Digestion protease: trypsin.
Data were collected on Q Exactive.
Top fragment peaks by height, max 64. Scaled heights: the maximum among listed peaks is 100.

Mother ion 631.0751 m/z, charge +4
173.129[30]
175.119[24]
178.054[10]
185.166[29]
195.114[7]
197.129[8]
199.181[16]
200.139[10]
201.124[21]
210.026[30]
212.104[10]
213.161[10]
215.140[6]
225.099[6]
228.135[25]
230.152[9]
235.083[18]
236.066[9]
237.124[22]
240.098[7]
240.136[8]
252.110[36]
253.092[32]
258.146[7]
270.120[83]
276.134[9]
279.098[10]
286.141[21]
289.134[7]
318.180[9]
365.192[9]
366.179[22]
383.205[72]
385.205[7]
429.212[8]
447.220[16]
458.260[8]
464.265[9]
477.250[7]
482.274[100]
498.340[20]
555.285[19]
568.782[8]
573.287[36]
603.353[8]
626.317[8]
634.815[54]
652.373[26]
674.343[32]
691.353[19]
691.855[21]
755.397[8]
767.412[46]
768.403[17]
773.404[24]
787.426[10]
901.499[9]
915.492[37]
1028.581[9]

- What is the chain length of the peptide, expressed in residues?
  A total of 21 residues.

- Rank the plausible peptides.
  #1 VTKEDSIKWFQQTYDGIVLNH (confidence 0.99)

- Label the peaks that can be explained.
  {"a2+": 173.129, "IV-CO internal": 185.166, "LN-CO internal": 200.139, "b2+": 201.124, "IV internal": 213.161, "LN internal": 228.135, "TK internal": 230.152, "KE-H2O internal": 240.136, "y2-H2O+": 252.110, "y2-NH3+": 253.092, "KE internal": 258.146, "y2+": 270.120, "FQ internal": 276.134, "YD internal": 279.098, "DGI internal": 286.141, "y6-NH3++": 318.180, "y3-H2O+": 365.192, "y3-NH3+": 366.179, "y3+": 383.205, "DGIV internal": 385.205, "b4+": 458.260, "y4-H2O+": 464.265, "y4+": 482.274, "b5-H2O+": 555.285, "b5+": 573.287, "y6+": 652.373, "b7-H2O+": 755.397, "y7+": 767.412, "b7+": 773.404, "b8+": 901.499}

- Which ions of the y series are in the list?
  y2, y3, y4, y6 and y7.

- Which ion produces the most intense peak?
  The peak at m/z 482.274 comes from y4+, that is, the last 4 residues (VLNH), charge 1+.